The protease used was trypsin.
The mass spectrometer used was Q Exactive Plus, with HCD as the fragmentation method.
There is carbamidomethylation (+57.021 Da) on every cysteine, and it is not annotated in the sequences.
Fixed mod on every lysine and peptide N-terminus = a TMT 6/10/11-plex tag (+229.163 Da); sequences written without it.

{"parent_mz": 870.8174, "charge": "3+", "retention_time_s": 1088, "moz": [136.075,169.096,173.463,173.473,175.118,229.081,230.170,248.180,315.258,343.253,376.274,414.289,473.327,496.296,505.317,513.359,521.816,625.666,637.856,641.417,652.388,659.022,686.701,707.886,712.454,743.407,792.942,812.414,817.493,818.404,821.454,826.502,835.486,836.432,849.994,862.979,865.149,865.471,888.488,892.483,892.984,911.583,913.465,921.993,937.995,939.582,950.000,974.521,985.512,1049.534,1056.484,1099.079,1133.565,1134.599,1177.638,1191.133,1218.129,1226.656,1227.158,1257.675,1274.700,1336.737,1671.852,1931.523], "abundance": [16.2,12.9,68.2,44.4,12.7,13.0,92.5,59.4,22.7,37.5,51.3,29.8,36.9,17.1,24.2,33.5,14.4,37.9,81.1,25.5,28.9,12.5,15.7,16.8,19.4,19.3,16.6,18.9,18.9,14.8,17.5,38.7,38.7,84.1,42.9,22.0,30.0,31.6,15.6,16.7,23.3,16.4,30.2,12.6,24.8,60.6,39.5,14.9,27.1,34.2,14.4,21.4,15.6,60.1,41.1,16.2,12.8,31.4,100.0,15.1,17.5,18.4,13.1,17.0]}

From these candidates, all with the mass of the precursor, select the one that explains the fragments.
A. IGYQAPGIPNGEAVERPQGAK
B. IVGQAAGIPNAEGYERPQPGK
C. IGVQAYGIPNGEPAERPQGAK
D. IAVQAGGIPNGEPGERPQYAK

Choice D (IAVQAGGIPNGEPGERPQYAK). How many b and y ions does each candidate match? 3 for A, 8 for B, 3 for C and 23 for D.

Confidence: 0.99
Fragment matches: 376.274 -> y1, 835.486 -> y5, 496.296 -> y6++, 1177.638 -> y8, 1274.700 -> y9, 637.856 -> y9++, 1671.852 -> y13, 836.432 -> y13++, 892.984 -> y14++, 950.000 -> y16++, 985.512 -> y17++, 1049.534 -> y18++, 1099.079 -> y19++, 1134.599 -> y20++, 343.253 -> b1, 414.289 -> b2, 513.359 -> b3, 641.417 -> b4, 712.454 -> b5, 826.502 -> b7, 939.582 -> b8, 1336.737 -> b12, 888.488 -> b16++, 1257.675 -> y9-NH3, 315.258 -> a1, 911.583 -> a8, 865.149 -> parent-NH3+++, 136.075 -> imm Y, 230.170 -> intact tag